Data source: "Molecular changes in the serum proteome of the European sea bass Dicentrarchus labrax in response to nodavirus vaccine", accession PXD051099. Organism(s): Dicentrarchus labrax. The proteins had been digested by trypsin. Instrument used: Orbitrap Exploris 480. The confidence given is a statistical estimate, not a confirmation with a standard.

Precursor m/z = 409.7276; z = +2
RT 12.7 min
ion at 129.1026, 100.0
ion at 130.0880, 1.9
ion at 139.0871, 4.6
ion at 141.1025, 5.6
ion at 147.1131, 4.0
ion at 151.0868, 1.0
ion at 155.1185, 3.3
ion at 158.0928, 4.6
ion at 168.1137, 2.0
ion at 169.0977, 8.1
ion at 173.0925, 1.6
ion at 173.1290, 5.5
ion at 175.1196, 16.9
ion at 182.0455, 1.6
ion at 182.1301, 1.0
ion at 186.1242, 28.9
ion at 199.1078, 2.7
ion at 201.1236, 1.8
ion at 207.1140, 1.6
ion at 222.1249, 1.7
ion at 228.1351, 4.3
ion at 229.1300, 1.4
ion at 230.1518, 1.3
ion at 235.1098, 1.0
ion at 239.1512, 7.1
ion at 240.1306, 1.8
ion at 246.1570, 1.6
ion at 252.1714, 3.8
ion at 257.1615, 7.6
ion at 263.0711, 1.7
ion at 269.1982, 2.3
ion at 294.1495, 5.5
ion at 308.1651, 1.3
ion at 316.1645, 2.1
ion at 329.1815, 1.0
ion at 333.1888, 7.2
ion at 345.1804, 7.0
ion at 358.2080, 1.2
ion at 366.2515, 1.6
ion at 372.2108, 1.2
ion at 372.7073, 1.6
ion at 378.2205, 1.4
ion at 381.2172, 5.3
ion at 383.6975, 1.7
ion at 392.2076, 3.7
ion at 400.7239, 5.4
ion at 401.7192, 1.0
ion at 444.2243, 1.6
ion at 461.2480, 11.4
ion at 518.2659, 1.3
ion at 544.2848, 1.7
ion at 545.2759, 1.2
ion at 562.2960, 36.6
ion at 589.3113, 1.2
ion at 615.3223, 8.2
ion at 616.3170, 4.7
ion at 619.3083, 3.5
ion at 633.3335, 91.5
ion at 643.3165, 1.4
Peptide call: GKATQSAR, secure, 99%
Mods: none
Calculated monoisotopic mass: 817.4406 Da
Backbone bonds with an ion: 7 of 7
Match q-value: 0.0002
Source protein: Fucose binding lectin (B5AXH0)
Protein's organism: Dicentrarchus labrax
Precursor neutral mass: 817.441 Da
Order not fixed by the main ion series: none
Peak annotations: y1-NH3 at 158.0928, b2-H2O at 168.1137, b2-NH3 at 169.0977, internal AT at 173.0925, y1 at 175.1196, b2 at 186.1242, y4-H2O++ at 222.1249, y2-NH3 at 229.1300, b3-H2O at 239.1512, y2 at 246.1570, b3 at 257.1615, y6-H2O++ at 308.1651, y3-NH3 at 316.1645, y3 at 333.1888, b4 at 358.2080, y7-H2O++ at 372.2108, y7-NH3++ at 372.7073, y7++ at 381.2172, parent-H2O++ at 400.7239, y4-NH3 at 444.2243, y4 at 461.2480, y5-H2O at 544.2848, y5 at 562.2960, y6-H2O at 615.3223, y6 at 633.3335